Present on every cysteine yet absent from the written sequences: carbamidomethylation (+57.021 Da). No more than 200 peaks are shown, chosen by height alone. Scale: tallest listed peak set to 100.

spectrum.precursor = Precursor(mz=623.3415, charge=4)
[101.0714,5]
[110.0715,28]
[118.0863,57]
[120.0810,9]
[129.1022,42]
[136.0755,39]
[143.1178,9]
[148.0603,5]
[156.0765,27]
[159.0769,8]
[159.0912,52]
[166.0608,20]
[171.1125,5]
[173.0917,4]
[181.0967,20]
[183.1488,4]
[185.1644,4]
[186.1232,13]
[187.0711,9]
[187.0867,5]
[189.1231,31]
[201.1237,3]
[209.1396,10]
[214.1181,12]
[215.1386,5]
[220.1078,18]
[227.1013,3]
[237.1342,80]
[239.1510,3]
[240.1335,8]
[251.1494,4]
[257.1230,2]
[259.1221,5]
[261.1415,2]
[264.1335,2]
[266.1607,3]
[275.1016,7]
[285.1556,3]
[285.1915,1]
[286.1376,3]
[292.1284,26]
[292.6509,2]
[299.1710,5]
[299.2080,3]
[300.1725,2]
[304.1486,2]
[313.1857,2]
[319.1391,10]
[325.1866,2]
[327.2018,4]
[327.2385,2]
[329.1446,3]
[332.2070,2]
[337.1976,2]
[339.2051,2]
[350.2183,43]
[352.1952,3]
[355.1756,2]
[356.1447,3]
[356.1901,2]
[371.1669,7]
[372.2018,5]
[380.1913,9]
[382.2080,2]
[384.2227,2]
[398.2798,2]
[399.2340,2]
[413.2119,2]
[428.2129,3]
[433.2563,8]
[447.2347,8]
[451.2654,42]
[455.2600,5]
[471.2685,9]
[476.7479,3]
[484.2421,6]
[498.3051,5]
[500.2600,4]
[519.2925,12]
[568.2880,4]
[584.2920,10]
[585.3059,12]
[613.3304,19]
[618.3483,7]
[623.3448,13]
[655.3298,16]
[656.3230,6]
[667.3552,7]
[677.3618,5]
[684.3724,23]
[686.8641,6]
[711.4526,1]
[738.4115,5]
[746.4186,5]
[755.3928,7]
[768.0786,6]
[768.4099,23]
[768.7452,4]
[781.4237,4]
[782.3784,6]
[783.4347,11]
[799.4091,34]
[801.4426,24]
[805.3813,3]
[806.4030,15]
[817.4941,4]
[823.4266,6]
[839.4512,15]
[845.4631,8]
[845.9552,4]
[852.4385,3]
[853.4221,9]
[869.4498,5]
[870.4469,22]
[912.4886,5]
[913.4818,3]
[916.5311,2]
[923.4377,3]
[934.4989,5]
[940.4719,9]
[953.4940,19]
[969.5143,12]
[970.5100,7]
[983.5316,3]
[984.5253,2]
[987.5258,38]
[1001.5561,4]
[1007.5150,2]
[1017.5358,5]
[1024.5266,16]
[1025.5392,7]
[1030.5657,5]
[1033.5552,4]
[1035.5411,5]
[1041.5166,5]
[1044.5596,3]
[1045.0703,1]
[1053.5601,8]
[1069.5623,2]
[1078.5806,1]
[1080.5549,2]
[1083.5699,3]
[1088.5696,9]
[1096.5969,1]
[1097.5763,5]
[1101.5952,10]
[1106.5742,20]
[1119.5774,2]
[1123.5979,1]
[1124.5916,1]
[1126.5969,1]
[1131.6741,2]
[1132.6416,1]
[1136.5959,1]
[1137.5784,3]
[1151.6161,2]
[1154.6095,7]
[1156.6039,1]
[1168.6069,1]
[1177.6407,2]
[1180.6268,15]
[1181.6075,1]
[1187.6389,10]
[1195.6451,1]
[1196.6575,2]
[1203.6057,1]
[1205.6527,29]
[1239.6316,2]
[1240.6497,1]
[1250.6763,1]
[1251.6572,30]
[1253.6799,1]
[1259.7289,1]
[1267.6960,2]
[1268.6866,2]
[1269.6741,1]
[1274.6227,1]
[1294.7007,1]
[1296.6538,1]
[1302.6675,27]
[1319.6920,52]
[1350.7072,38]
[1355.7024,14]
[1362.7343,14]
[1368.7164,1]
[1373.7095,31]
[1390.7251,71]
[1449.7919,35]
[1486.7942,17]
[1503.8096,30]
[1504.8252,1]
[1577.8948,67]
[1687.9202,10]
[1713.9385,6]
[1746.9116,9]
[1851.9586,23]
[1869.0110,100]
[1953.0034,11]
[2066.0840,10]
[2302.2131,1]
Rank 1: VHLTPEEKTAVNALWGKVNVDAV
Confidence: 99%
Modifications: none
Chemical formula: C112H180N30O34
Precursor mass error: +3.6 ppm
Cleavages seen: 18 of 22
Annotated peaks:
118.0863	y1
189.1231	y2
304.1486	y3
801.4426	y8
987.5258	y9
237.1342	b2
350.2183	b3
451.2654	b4
677.3618	b6
806.4030	b7
934.4989	b8
1035.5411	b9
1106.5742	b10
1205.6527	b11
1319.6920	b12
1390.7251	b13
1503.8096	b14
1746.9116	b16
1044.5596	b19 2+
2302.2131	b21
1151.6161	b21 2+
768.0786	b21 3+
171.1125	y2-H2O
286.1376	y3-H2O
783.4347	y8-H2O
969.5143	y9-H2O
1083.5699	y10-NH3
1154.6095	y11-NH3
684.3724	y13-NH3 2+
332.2070	b3-H2O
433.2563	b4-H2O
1017.5358	b9-H2O
1088.5696	b10-H2O
1187.6389	b11-H2O
1302.6675	b12-NH3
1373.7095	b13-NH3
686.8641	b13-H2O 2+
1486.7942	b14-NH3
209.1396	a2
1078.5806	a10
1362.7343	a13
159.0769	int. DA-CO
173.0917	int. TA
186.1232	int. GK
187.0711	int. DA
214.1181	int. VN
215.1386	int. LT
227.1013	int. PE
251.1494	int. HL
285.1556	int. AVN
285.1915	int. GKV
299.1710	int. NAL
300.1725	int. LW
313.1857	int. VNV
329.1446	int. NVD
352.1952	int. HLT
356.1447	int. PEE
356.1901	int. AVNA
372.2018	int. WGK
399.2340	int. GKVN
428.2129	int. VNVD
471.2685	int. WGKV
484.2421	int. PEEK
656.3230	int. PEEKTA
110.0715	imm H
159.0912	imm W
970.5100	y9-H2O 13C
1045.0703	b19 2+ 13C
1504.8252	b14 13C

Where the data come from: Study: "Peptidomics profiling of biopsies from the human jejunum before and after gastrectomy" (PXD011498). Taxonomy: Homo sapiens. Experimental condition: material: jejunum biopsy tissue; extract: peptides, guanidine HCl homogenate, acetonitrile precipitation, HLB solid phase extraction, reduced and alkylated. The analysis was done without digesting the sample with a protease. The mass spectrometer was Q Exactive.